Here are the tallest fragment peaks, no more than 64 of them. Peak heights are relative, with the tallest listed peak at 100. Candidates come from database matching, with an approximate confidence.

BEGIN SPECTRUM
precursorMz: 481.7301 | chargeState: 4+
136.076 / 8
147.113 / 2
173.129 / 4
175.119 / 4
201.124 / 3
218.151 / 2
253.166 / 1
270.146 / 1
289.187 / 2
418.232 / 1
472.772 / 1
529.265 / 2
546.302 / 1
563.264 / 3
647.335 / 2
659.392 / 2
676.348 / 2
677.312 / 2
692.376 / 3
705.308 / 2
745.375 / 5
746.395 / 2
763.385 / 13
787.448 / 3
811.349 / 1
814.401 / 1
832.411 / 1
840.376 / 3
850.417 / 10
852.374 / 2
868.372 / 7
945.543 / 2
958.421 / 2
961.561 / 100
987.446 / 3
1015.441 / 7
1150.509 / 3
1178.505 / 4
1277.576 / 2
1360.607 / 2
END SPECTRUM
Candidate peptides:
#1 [+57.0215]-YGAHGTSHFYVTQEAAK - 40%
#2 YGAHGTSH[+57.0215]FYVTQEAAK - 15%
#3 YGAH[+57.0215]GTSHFYVTQEAAK - 15%
Too few site-determining ions to place the modification firmly.
Measured neutral mass: 1922.891 Da
Fragment annotation under the best match: 136.076 = Imm-Y, 868.372 = b8, 1015.441 = b9, 1178.505 = b10, 987.446 = a9, 201.124 = y2-NH3, 1150.509 = a10, 840.376 = a8, 147.113 = y1, 529.265 = y5-NH3, 1277.576 = b11, 647.335 = y6, 218.151 = y2, 1360.607 = b12-H2O, 289.187 = y3, 418.232 = y4

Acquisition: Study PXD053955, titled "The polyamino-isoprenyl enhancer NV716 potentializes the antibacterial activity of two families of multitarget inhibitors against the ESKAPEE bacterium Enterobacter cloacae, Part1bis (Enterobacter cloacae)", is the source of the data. In terms of species, the sample is from Enterobacter cloacae. Recorded for this sample: strain: ATCC 23355; material: cell lysate; extract: streptavidin enrichment of click-labelled proteins. The proteins were cleaved with trypsin. Acquired on Q Exactive Plus. Fragment peaks have been charge-reduced to 1+ wherever their charge could be determined.